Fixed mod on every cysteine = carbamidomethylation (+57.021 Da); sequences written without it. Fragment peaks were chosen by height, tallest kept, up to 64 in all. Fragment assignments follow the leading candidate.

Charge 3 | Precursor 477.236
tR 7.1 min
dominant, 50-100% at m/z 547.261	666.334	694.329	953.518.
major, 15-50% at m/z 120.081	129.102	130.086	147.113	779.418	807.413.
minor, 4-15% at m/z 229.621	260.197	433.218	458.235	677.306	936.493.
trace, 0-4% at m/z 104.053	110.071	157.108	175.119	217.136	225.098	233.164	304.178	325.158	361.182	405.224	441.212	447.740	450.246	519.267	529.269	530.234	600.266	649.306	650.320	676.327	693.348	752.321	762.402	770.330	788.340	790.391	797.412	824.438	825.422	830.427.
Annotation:
ion	m/z
y1 +R	175.119
y3 +GE	361.182
y4 +P	458.235
y4^2	229.621
y5 +A	529.269
y8 +TSL	830.427
b5	600.266
b7 +TS	788.340
y1-H2O	157.108
y4-NH3	441.212
b7-H2O	770.330
a2	217.136
imm. M	104.053
imm. H	110.071
Match: MISHMTSLAPGER
Match confidence: highly likely, 90%
Modifications: none | Chemical formula: C59H100N18O19S2 | Share of listed intensity explained: 7% | Cleavages seen: 6 of 12 | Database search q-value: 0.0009 | Neutral mass: 1428.686 Da | Order not fixed by the main ion series: M1-M5, T6-S7, G11-E12

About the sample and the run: Proteins were subjected to digestion with trypsin. Instrument used: Orbitrap Fusion Lumos.